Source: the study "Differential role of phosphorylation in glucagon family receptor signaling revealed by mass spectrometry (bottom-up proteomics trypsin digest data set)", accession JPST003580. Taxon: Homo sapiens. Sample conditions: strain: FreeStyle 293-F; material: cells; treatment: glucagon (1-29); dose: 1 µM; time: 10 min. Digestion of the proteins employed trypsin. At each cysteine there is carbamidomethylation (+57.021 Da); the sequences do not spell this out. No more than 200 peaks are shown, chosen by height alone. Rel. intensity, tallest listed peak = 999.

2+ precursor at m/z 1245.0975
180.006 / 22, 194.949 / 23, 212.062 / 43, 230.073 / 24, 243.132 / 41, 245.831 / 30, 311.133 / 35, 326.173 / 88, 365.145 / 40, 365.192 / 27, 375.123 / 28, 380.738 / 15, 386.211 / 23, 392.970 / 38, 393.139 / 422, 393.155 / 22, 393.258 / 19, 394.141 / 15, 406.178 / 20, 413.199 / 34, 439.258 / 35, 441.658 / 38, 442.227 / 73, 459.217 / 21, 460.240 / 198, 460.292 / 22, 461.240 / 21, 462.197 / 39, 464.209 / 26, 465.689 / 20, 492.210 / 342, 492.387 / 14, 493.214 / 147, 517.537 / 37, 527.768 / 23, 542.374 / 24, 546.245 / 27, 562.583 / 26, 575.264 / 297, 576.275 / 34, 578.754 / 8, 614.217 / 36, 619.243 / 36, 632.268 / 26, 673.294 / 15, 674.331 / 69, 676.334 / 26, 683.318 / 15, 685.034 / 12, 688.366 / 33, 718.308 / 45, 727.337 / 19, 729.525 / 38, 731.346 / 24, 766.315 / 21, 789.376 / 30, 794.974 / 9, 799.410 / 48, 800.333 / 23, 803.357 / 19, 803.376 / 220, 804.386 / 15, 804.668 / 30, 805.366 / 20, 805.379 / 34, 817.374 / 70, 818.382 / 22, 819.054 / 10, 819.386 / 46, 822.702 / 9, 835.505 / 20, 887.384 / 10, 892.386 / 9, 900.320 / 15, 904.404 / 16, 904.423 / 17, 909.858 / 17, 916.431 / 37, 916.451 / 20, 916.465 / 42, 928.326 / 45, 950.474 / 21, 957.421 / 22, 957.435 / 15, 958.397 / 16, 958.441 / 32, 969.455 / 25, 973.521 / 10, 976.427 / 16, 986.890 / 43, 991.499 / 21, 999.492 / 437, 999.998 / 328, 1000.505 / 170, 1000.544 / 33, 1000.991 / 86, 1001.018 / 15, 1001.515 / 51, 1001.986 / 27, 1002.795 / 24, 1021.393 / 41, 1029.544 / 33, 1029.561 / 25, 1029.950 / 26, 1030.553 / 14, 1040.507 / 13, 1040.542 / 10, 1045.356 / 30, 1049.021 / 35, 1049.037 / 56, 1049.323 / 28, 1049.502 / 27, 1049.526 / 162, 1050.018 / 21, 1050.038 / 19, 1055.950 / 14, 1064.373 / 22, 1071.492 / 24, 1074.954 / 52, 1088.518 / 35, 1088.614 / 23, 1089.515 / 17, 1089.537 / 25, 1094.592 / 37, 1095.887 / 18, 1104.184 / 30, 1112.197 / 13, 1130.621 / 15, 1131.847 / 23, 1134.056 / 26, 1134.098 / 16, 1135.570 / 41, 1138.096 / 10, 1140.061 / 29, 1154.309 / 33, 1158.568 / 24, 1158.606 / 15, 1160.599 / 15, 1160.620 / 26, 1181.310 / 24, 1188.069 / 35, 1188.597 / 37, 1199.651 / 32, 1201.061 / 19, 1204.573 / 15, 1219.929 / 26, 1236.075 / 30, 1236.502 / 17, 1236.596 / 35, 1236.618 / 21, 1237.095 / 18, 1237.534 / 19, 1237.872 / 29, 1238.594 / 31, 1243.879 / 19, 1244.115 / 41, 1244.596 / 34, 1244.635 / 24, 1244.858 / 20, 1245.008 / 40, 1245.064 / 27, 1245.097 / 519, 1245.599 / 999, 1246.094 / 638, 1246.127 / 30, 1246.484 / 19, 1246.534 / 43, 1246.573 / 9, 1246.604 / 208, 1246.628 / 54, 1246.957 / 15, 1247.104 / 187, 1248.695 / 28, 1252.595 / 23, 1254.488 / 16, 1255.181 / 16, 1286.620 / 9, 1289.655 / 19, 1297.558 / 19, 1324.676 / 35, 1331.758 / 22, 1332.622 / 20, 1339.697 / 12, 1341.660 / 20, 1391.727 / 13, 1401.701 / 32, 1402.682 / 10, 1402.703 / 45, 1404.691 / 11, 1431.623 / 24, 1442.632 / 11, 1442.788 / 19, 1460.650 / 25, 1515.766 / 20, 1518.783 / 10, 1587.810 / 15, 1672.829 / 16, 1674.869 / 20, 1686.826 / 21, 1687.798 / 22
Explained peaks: [(460.24, "y4"), (575.26, "y5 +D"), (674.33, "y6 +V"), (803.38, "y7 +E"), (916.47, "y8 +I"), (1029.54, "y9 +I"), (1158.57, "y10 +E"), (1286.62, "y11 +Q"), (1401.70, "y12 +D"), (1672.83, "y15 +SAL"), (999.49, "y18++ +PEV"), (1049.04, "y19++ +V"), (230.07, "b2 +DN"), (393.14, "b3 +Y"), (492.21, "b4 +V"), (718.31, "b6 +PE"), (817.37, "b7 +V"), (904.40, "b8 +S"), (1088.52, "b10 +AL"), (1460.65, "b13 +DQE"), (1686.83, "b15 +II"), (442.23, "y4-H2O"), (1040.51, "y19-NH3++"), (212.06, "b2-H2O"), (375.12, "b3-H2O"), (800.33, "b7-NH3"), (887.38, "b8-NH3"), (957.42, "b9-H2O"), (958.40, "b9-NH3"), (1071.49, "b10-NH3"), (1442.63, "b13-H2O"), (365.15, "a3"), (789.38, "a7"), (1236.08, "p-H2O++"), (1236.60, "p-NH3++"), (1245.10, "p++"), (243.13, "internal EI"), (326.17, "internal VPE"), (413.20, "internal PEVS"), (394.14, "b3 isotope"), (461.24, "y4 isotope"), (493.21, "b4 isotope"), (804.39, "y7 isotope"), (818.38, "b7 isotope"), (1000.00, "y18++ isotope"), (1000.51, "y18++ 2nd isotope"), (1030.55, "y9 isotope"), (1089.52, "b10 isotope"), (1237.10, "p-NH3++ isotope"), (1245.60, "p++ isotope"), (1246.09, "p++ 2nd isotope"), (1402.70, "y12 isotope")]
Best candidate: DNYVPEVSALDQEIIEVDPDTK
Match probability: 0.99
Next best: nothing close
Modifications: none
Formula: C108H169N25O42
Calculated mass: 2488.1857 Da
Backbone bonds with an ion: 15 of 21
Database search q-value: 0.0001
Protein: Small ribosomal subunit protein eS17 (RPS17, P08708)
Taxon: Homo sapiens
Precursor neutral mass: 2488.180 Da
Residues whose order the peaks leave open: D1-N2, P5-E6, A9-L10, P19-K22